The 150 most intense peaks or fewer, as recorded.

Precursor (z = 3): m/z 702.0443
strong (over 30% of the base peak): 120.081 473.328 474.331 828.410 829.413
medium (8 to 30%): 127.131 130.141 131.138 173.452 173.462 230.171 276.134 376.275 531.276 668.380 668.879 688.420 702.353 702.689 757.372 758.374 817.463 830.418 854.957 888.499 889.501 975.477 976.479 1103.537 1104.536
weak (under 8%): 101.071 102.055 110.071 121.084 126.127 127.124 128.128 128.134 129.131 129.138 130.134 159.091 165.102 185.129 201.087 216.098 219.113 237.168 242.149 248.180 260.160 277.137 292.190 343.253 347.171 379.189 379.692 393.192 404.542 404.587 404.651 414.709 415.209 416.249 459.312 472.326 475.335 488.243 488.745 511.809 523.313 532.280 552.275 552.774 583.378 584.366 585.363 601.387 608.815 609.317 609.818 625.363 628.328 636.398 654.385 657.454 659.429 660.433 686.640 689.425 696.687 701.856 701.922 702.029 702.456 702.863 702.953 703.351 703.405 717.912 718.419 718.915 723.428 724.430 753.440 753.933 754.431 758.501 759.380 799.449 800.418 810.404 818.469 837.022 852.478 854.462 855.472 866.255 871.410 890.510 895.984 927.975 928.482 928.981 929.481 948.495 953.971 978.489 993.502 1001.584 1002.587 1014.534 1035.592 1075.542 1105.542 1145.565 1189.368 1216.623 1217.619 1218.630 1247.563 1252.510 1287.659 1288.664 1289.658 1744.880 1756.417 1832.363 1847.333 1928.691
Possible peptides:
1. (tmt)-WDPEAFQLAESQPK(tmt) (near certain)
Modifications: a TMT 6/10/11-plex tag on the N-terminus and a TMT 6/10/11-plex tag on K14 | Chemical formula: C91[13C]8H148N20[15N]2O28 | Calculated monoisotopic mass: 2103.1043 Da | Intensity explained: 65% | Backbone bonds with an ion: 13 of 13 | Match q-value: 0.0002 | Organism: Homo sapiens | Measured neutral mass: 2103.111 Da | Order not fixed by the main ion series: none
Marked peaks: 376.28 [y1+ +K(tmt)]; 473.33 [y2+ +P]; 237.17 [y2++]; 601.39 [y3+ +Q]; 688.42 [y4+ +S]; 817.46 [y5+ +E]; 888.50 [y6+ +A]; 1001.58 [y7+ +L]; 416.25 [b1+ +(tmt)-W]; 531.28 [b2+ +D]; 628.33 [b3+ +P]; 757.37 [b4+ +E]; 828.41 [b5+ +A]; 975.48 [b6+ +F]; 1103.54 [b7+ +Q]; 1216.62 [b8+ +L]; 1287.66 [b9+ +A]; 583.38 [y3-H2O+]; 584.37 [y3-NH3+]; 799.45 [y5-H2O+]; 810.40 [b5-H2O+]; 800.42 [a5+]; 1075.54 [a7+]; 185.13 [int. LA]; 201.09 [int. EA]; 216.10 [int. SQ]; 219.11 [int. AF]; 242.15 [int. QL]; 276.13 [int. FQ]; 347.17 [int. AFQ]; 101.07 [immonium Q]; 102.06 [immonium E]; 120.08 [immonium F]; 159.09 [immonium W]; 230.17 [intact tag]; 126.13 [tag reporter]; 127.12 [tag reporter]; 127.13 [tag reporter]; 128.13 [tag reporter]; 128.13 [tag reporter]; 129.13 [tag reporter]; 129.14 [tag reporter]; 130.13 [tag reporter]; 130.14 [tag reporter]; 131.14 [tag reporter]; 121.08 [immonium F isotope]; 277.14 [int. FQ isotope]; 474.33 [y2+ isotope]; 475.34 [y2+ 2nd isotope]; 532.28 [b2+ isotope]; 689.43 [y4+ isotope]; 758.37 [b4+ isotope]; 759.38 [b4+ 2nd isotope]; 818.47 [y5+ isotope]; 829.41 [b5+ isotope]; 830.42 [b5+ 2nd isotope]; 889.50 [y6+ isotope]; 890.51 [y6+ 2nd isotope]; 976.48 [b6+ isotope]; 1002.59 [y7+ isotope]; 1104.54 [b7+ isotope]; 1105.54 [b7+ 2nd isotope]; 1288.66 [b9+ isotope]; 1289.66 [b9+ 2nd isotope]

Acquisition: The sample is from Homo sapiens. Recorded for this sample: material: sperm from semen; clinical group: normal. Digestion of the proteins employed trypsin. Peptides were fragmented with HCD and the spectra were recorded on Orbitrap Fusion.